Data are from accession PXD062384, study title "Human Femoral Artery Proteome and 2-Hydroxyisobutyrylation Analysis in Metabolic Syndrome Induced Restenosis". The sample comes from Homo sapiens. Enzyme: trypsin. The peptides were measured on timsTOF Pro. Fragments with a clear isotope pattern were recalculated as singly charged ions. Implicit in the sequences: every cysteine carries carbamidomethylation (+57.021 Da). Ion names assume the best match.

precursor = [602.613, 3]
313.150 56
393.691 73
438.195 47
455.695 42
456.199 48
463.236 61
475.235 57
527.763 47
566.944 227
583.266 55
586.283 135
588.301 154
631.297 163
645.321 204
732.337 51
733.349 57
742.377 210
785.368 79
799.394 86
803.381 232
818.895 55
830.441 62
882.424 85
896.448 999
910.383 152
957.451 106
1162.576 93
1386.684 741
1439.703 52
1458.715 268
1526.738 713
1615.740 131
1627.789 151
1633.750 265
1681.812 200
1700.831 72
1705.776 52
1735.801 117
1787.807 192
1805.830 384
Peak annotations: 588.301 y6, 645.321 y7, 742.377 y8, 799.394 y9, 896.448 y10, 1633.750 y17, 910.383 b9, 455.695 b9^2, 475.235 y11-H2O^2, 1615.740 y17-H2O, 1805.830 precursor, 313.150 int(AP[Oxidation]Q), 438.195 int(PGPAD), 456.199 b9^2 13C
Rank 1: ATCAP[Oxidation]QHGAPGPGPADASK (25%) / ATCAPQH[Oxidation]GAPGPGPADASK (5%) / none of these (70%)
Positional isomers that this scan does not fully resolve.